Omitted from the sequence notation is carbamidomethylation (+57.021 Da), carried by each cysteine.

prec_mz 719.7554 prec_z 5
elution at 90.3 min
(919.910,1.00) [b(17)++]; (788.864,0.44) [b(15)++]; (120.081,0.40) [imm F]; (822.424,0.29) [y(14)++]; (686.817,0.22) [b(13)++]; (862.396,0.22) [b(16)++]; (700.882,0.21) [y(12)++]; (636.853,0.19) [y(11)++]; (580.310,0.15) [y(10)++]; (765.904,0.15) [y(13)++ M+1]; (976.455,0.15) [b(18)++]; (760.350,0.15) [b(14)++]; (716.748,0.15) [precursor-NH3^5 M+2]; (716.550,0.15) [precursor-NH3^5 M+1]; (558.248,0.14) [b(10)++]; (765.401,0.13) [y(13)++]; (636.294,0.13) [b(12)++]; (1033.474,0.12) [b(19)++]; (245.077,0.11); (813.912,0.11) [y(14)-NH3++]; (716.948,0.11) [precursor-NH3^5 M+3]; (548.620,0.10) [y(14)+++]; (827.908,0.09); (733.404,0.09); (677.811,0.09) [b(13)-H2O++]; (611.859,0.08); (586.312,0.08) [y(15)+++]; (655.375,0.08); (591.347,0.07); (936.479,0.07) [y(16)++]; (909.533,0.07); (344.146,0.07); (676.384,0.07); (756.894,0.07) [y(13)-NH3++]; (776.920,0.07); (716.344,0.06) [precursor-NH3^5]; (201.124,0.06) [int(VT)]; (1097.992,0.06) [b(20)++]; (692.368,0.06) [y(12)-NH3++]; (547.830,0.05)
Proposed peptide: DSAARPRDMDGVTFGFDINEQLLSSGARRPRC
Certainty: probable
Next best: none in contention
Mods: only the fixed ones
Precursor mass error: +5.3 ppm
Explained intensity: 86%
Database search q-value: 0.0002
Observed mass: 3593.741 Da

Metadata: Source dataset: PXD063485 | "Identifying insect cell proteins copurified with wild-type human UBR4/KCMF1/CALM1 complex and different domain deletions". Organism of origin: Trichoplusia ni. Experimental condition: strain: High Five cells; material: purified recombinant human UBR4/KCMF1/CALM1 complex with copurified insect proteins; extract: HisTrap affinity and size-exclusion purification. Proteins were subjected to digestion with Asp-N. MS/MS on Orbitrap Exploris 480, fragmentation by HCD.